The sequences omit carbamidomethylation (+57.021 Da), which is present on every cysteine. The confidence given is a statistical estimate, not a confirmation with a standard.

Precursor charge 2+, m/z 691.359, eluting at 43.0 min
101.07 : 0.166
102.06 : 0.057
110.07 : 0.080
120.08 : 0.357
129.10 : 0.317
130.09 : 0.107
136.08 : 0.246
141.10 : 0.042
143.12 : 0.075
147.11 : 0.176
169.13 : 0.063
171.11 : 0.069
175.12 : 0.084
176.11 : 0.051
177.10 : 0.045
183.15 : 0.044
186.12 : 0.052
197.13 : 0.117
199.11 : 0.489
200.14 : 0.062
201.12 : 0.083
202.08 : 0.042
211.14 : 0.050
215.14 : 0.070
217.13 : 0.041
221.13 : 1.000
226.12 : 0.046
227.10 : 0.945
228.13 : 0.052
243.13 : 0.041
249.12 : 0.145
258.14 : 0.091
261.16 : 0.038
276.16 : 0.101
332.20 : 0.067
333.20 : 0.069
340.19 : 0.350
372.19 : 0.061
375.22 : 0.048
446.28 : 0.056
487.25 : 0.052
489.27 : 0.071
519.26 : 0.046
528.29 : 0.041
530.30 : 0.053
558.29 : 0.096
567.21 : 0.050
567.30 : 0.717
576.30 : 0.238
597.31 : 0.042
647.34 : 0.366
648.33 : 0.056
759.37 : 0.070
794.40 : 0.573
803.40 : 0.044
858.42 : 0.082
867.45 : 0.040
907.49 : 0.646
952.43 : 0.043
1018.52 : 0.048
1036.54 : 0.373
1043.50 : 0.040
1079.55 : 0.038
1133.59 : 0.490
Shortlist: {"TFPELFASNVEK": "99%"}
Modified residues: none; Monoisotopic mass: 1380.6925 Da; Bonds covered: 10 of 11; Taxon: Anaerostipes caccae; Observed mass: 1380.703 Da; Stretches of unproven order: T1-F2
Fragment ions:
101.07 : 0.166 "?"
102.06 : 0.057 "immonium E"
110.07 : 0.080 "?"
120.08 : 0.357 "immonium F"
129.10 : 0.317 "y1-H2O"
130.09 : 0.107 "y1-NH3"
136.08 : 0.246 "?"
141.10 : 0.042 "?"
143.12 : 0.075 "?"
147.11 : 0.176 "y1"
169.13 : 0.063 "?"
171.11 : 0.069 "?"
175.12 : 0.084 "?"
176.11 : 0.051 "?"
177.10 : 0.045 "?"
183.15 : 0.044 "?"
186.12 : 0.052 "?"
197.13 : 0.117 "?"
199.11 : 0.489 "PE-CO internal"
200.14 : 0.062 "?"
201.12 : 0.083 "?"
202.08 : 0.042 "SN internal"
211.14 : 0.050 "?"
215.14 : 0.070 "EL-CO internal"
217.13 : 0.041 "?"
221.13 : 1.000 "a2"
226.12 : 0.046 "?"
227.10 : 0.945 "PE internal"
228.13 : 0.052 "?"
243.13 : 0.041 "EL internal"
249.12 : 0.145 "b2"
258.14 : 0.091 "y2-H2O"
261.16 : 0.038 "LF internal"
276.16 : 0.101 "y2"
332.20 : 0.067 "LFA internal"
333.20 : 0.069 "?"
340.19 : 0.350 "PEL internal"
372.19 : 0.061 "ASNV internal"
375.22 : 0.048 "y3"
446.28 : 0.056 "?"
487.25 : 0.052 "?"
489.27 : 0.071 "y4"
519.26 : 0.046 "?"
528.29 : 0.041 "?"
530.30 : 0.053 "?"
558.29 : 0.096 "y5-H2O"
567.21 : 0.050 "?"
567.30 : 0.717 "y10++"
576.30 : 0.238 "y5"
597.31 : 0.042 "?"
647.34 : 0.366 "y6"
648.33 : 0.056 "?"
759.37 : 0.070 "?"
794.40 : 0.573 "y7"
803.40 : 0.044 "?"
858.42 : 0.082 "?"
867.45 : 0.040 "?"
907.49 : 0.646 "y8"
952.43 : 0.043 "?"
1018.52 : 0.048 "y9-H2O"
1036.54 : 0.373 "y9"
1043.50 : 0.040 "?"
1079.55 : 0.038 "?"
1133.59 : 0.490 "y10"

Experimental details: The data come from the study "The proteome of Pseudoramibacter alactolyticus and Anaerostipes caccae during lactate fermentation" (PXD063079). The study covers Anaerostipes caccae and Pseudoramibacter alactolyticus. Sample conditions: material: cells; time: mid-exponential phase. The protease used was trypsin. Note that the data were acquired on Q Exactive with HCD fragmentation.